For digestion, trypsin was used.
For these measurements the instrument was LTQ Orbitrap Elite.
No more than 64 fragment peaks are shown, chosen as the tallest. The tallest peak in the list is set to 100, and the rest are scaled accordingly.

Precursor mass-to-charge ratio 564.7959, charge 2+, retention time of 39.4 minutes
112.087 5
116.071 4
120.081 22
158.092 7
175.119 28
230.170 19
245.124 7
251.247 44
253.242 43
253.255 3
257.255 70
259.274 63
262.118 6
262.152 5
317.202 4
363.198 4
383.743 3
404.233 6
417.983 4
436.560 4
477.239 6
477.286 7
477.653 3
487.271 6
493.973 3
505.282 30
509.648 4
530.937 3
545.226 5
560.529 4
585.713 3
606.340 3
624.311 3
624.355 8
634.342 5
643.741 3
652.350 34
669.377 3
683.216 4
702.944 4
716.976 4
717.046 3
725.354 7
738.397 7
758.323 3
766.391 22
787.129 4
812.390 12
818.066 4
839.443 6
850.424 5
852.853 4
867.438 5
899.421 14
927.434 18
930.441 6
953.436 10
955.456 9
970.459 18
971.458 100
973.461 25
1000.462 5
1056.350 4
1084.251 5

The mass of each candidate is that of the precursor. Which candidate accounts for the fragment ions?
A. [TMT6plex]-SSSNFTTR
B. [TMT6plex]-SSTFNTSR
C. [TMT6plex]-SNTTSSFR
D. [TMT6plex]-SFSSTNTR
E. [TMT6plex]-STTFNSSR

Best fit: B

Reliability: 99%
Peak labels:
ion	m/z
imm R-NH3	112.087
imm F	120.081
y1-NH3	158.092
y1	175.119
cleaved tag	230.170
y2-NH3	245.124
y2	262.152
b1	317.202
y3	363.198
b2	404.233
y4	477.239
a3	477.286
b3-H2O	487.271
b3	505.282
y5	624.311
a4	624.355
b4-H2O	634.342
b4	652.350
y6	725.354
a5	738.397
b5	766.391
y7	812.390
a6	839.443
b6	867.438